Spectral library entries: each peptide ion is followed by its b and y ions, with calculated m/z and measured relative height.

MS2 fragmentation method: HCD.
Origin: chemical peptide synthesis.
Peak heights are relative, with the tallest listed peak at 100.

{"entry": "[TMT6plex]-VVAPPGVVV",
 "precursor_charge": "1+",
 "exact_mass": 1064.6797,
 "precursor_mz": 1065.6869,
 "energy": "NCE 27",
 "mzs": [329.239, 428.307, 470.297, 499.344, 567.350, 596.397, 638.387, 737.456, 750.471, 849.540, 948.608],
 "intensities": [9, 24, 3, 75, 100, 11, 9, 2, 4, 20, 15],
 "label": ["b1", "b2", "y5", "b3", "y6", "b4", "y7", "y8", "b6", "b7", "b8"]}

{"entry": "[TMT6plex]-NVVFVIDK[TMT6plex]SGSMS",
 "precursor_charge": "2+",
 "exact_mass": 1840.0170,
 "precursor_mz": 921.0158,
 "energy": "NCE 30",
 "mzs": [344.213, 443.282, 542.350, 687.431, 689.418, 730.948, 759.458, 788.487, 802.974, 825.434, 868.495, 901.571, 940.461, 1016.598, 1053.545, 1152.613, 1299.682, 1398.750, 1497.818],
 "intensities": [64, 96, 100, 27, 51, 17, 17, 46, 38, 77, 44, 24, 31, 45, 29, 18, 27, 16, 3],
 "label": ["b1", "b2", "b3", "b8++", "b4", "b9++", "b10++", "b5", "b11++", "y6", "b12++", "b6", "y7", "b7", "y8", "y9", "y10", "y11", "y12"]}

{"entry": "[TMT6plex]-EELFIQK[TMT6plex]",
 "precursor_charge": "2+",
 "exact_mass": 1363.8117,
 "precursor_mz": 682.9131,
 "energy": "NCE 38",
 "mzs": [359.213, 376.276, 488.255, 504.334, 601.339, 617.418, 748.408, 764.487, 861.492, 877.571, 989.551, 1006.613],
 "intensities": [60, 68, 100, 70, 74, 41, 75, 31, 30, 13, 11, 9],
 "label": ["b1", "y1", "b2", "y2", "b3", "y3", "b4", "y4", "b5", "y5", "b6", "y6"]}

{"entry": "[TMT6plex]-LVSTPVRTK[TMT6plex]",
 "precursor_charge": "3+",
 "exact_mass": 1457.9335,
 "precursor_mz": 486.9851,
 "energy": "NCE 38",
 "mzs": [317.216, 343.254, 366.750, 376.276, 415.276, 442.323, 465.800, 477.323, 491.816, 509.316, 529.355, 542.340, 558.851, 630.402, 826.524, 829.546, 1017.625, 1116.694],
 "intensities": [5, 50, 2, 62, 14, 33, 7, 86, 19, 24, 50, 7, 60, 100, 7, 7, 7, 5],
 "label": ["y3++", "b1", "y4++", "y1", "y5++", "b2", "y6++", "y2", "b7++", "y7++", "b3", "b8++", "y8++", "b4", "b6", "y5", "y7", "y8"]}

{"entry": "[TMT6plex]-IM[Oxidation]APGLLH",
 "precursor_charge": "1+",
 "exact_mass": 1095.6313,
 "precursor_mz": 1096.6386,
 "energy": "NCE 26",
 "mzs": [156.077, 490.290, 536.319, 561.327, 607.356, 754.392, 828.485, 941.569],
 "intensities": [6, 15, 25, 37, 9, 15, 29, 100],
 "label": ["y1", "b2", "y5", "b3", "y6", "y7", "b6", "b7"]}

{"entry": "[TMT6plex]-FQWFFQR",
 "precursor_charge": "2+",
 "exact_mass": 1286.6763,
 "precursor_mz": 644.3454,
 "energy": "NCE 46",
 "mzs": [175.119, 303.178, 377.239, 450.246, 505.297, 597.314, 691.377, 783.394, 838.445, 911.452, 985.513],
 "intensities": [51, 6, 46, 7, 100, 8, 33, 7, 9, 4, 2],
 "label": ["y1", "y2", "b1", "y3", "b2", "y4", "b3", "y5", "b4", "y6", "b5"]}

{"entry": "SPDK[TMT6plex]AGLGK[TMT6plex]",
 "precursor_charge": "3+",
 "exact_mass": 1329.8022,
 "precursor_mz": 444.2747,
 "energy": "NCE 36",
 "mzs": [185.092, 273.694, 300.119, 329.192, 364.711, 376.276, 393.221, 433.297, 516.352, 546.381, 573.866, 603.403, 622.392, 657.377, 674.440, 728.414, 785.435],
 "intensities": [19, 1, 17, 22, 2, 28, 3, 100, 29, 29, 24, 56, 1, 3, 24, 2, 6],
 "label": ["b2", "y3++", "b3", "b4++", "b5++", "y1", "b6++", "y2", "y6++", "y3", "y7++", "y4", "y8++", "b4", "y5", "b5", "b6"]}

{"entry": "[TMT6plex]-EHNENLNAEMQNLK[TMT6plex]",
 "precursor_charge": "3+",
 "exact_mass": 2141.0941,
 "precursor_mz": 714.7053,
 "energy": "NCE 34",
 "mzs": [248.639, 305.661, 359.213, 366.234, 370.182, 376.276, 427.204, 483.746, 489.360, 496.272, 540.767, 576.286, 603.403, 610.315, 640.807, 706.327, 731.461, 739.357, 770.357, 853.400, 862.502, 966.484, 991.544, 1062.582, 1080.527, 1151.564, 1176.624, 1280.607, 1411.647],
 "intensities": [2, 16, 8, 1, 34, 73, 100, 50, 44, 21, 65, 58, 70, 16, 31, 2, 42, 22, 2, 25, 36, 17, 16, 11, 9, 6, 6, 9, 2],
 "label": ["b2++", "b3++", "b1", "y4++", "b4++", "y1", "b5++", "b6++", "y2", "b2", "b7++", "b8++", "y3", "b3", "b9++", "b10++", "y4", "b4", "b11++", "b5", "y5", "b6", "y6", "y7", "b7", "b8", "y8", "b9", "b10"]}

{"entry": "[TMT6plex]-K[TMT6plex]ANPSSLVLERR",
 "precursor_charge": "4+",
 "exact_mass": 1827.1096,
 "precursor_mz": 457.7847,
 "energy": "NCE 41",
 "mzs": [166.114, 175.119, 230.635, 287.177, 294.218, 329.736, 331.220, 336.711, 386.758, 393.253, 435.284, 436.769, 460.263, 478.800, 480.285, 522.316, 528.812, 552.007, 573.347, 578.858, 585.833, 621.352, 628.392, 672.415, 772.508, 872.531, 959.563, 1043.625, 1056.616],
 "intensities": [33, 63, 2, 6, 10, 17, 9, 6, 100, 4, 8, 4, 7, 45, 5, 55, 14, 3, 12, 16, 3, 5, 5, 11, 6, 4, 2, 2, 3],
 "label": ["y2++", "y1", "y3++", "y4++", "b1++", "b2++", "y2", "y5++", "b3++", "y6++", "b4++", "y7++", "y3", "b5++", "y8++", "b6++", "y9++", "b11+++", "y4", "b7++", "y10++", "y11++", "b8++", "y5", "b3", "y7", "y8", "b6", "y9"]}

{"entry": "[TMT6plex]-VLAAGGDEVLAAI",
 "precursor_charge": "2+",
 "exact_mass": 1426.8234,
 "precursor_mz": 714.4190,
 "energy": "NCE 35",
 "mzs": [132.102, 203.139, 274.176, 329.239, 387.260, 442.323, 513.360, 584.397, 641.418, 698.440, 813.467, 942.509, 1041.578, 1154.662],
 "intensities": [7, 12, 2, 6, 1, 9, 22, 34, 13, 17, 37, 100, 40, 4],
 "label": ["y1", "y2", "y3", "b1", "y4", "b2", "b3", "b4", "b5", "b6", "b7", "b8", "b9", "b10"]}

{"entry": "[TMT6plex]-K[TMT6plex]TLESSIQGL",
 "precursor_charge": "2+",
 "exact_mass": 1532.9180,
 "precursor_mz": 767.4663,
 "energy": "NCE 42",
 "mzs": [132.102, 189.123, 317.182, 509.321, 552.837, 587.428, 609.379, 673.408, 688.476, 801.560, 930.602, 1017.634, 1104.667, 1217.751],
 "intensities": [24, 13, 4, 100, 96, 25, 12, 7, 13, 7, 17, 15, 16, 2],
 "label": ["y1", "y2", "y3", "b5++", "b6++", "b1", "b7++", "b8++", "b2", "b3", "b4", "b5", "b6", "b7"]}